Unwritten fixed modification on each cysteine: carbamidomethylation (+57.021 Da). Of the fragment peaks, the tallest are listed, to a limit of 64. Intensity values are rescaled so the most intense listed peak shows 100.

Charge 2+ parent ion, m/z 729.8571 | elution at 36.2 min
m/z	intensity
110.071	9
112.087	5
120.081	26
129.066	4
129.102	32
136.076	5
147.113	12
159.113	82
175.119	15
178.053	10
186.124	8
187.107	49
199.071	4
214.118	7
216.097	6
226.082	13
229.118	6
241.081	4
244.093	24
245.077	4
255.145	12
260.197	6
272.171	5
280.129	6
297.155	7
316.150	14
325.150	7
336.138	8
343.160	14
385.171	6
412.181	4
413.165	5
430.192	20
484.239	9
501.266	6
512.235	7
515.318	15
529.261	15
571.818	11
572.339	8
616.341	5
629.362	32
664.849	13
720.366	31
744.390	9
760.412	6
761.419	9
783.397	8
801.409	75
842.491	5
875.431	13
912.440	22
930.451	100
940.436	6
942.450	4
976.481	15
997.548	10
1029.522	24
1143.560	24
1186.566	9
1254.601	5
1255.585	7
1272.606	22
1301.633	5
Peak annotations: {"147.113": "y1 +K", "260.197": "y2 +I", "515.318": "y5 +PGT", "572.339": "y6 +G", "629.362": "y7 +G", "744.390": "y8 +N(deam)", "801.409": "y9 +G", "930.451": "y10 +E", "1029.522": "y11 +V", "1143.560": "y12 +N", "1272.606": "y13 +E", "187.107": "b2 +SV", "316.150": "b3 +E", "430.192": "b4 +N", "529.261": "b5 +V", "129.102": "y1-H2O", "783.397": "y9-H2O", "912.440": "y10-H2O", "1254.601": "y13-H2O", "1255.585": "y13-NH3", "412.181": "b4-H2O", "413.165": "b4-NH3", "512.235": "b5-NH3", "159.113": "a2", "501.266": "a5", "186.124": "int. NV-CO", "214.118": "int. NV", "216.097": "int. EN-CO", "226.082": "int. EN-H2O", "229.118": "int. VE", "244.093": "int. EN", "325.150": "int. VEN-H2O", "343.160": "int. VEN"}
Candidates:
* SVENVEGN(deam)GGPGTIK - very high, 99%
Modified residues: deamidation on N8 | Chemical formula: C60H99N17O25 | Monoisotopic mass: 1457.6998 Da | Bonds covered: 11 of 14 | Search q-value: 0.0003 | Neutral mass: 1457.700 Da | Residues whose order the peaks leave open: S1-V2, P11-T13

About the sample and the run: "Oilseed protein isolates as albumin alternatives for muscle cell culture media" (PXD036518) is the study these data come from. Sample details: organism: Glycine max; material: soybean protein isolate; extract: alkaline extraction, acid precipitation, soluble at pH 7.2, ultrafiltration 3 kDa. The enzyme used for digestion was trypsin. Acquisition details: instrument Orbitrap Exploris 480, fragmentation HCD.